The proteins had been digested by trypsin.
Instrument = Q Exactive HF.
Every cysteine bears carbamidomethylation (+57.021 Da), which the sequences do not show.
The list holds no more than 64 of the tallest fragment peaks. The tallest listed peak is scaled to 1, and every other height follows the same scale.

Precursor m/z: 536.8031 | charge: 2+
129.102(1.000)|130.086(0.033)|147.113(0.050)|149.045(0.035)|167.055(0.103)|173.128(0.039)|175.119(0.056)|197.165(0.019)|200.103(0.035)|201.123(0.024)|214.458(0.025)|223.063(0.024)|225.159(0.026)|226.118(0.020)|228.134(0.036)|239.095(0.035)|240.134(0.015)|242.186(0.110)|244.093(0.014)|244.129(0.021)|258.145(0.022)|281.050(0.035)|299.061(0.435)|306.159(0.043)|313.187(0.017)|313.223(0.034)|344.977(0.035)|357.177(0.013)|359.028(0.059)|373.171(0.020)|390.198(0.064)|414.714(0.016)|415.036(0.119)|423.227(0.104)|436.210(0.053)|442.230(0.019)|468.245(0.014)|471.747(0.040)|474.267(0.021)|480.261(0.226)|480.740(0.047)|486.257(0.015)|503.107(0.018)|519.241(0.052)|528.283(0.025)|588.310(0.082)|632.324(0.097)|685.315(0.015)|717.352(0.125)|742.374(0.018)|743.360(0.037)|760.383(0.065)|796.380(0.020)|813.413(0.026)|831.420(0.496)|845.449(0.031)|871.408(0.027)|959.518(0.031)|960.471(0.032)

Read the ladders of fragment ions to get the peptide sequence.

The neutral mass of the precursor (m/z 536.8031, 2+) is 1071.592 Da.

y fragments, read from the C-terminus, starting with one water and one proton (19.018):
y1 147.113: +128.095 = K
y3 390.198: +243.085 = a gap consistent with D + Q, or E + N, or G + W
y4 519.241: +129.043 = E
y5 632.324: +113.083 = L/I
y6 760.383: +128.059 = Q
y7 831.420: +71.037 = A
y8 959.518: +128.098 = K
Gap from the last y ion to MH+: 113.08 = L/I

The b ladder begins at 1.007 (a proton) and is read from the N-terminus:
b2 242.186: +241.179 = a gap consistent with K + L/I
b3 313.223: +71.037 = A

The steps fix LKAQLE[gap 243.085]K, where a mass stands for residues that they leave open. L stands for leucine or isoleucine, which have the same mass.

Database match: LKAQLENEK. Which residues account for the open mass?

NE accounts for the 243.085 gap (calc. 243.086).
Whole peptide: calculated 1071.592 Da, measured 1071.592.

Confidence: 99%
Peak assignments: {"y1-H2O": 129.102, "y1-NH3": 130.086, "y1": 147.113, "b2-NH3": 225.159, "b2": 242.186, "y2-H2O": 258.145, "AQL internal": 313.187, "b3": 313.223, "LEN internal": 357.177, "y3-NH3": 373.171, "y3": 390.198, "AQLE internal": 442.230, "y8-NH3^2": 471.747, "y8^2": 480.261, "y4": 519.241, "y5": 632.324, "y6-H2O": 742.374, "y6-NH3": 743.360, "y6": 760.383, "y7-H2O": 813.413, "y7": 831.420, "y8": 959.518}
Looks chimeric with: LDKENAIDR, 2+, precursor 537.28. Ions: y1 175.119, y4 474.267, b4 486.257, y5 588.310, y6 717.352, y7 845.449, y8 960.471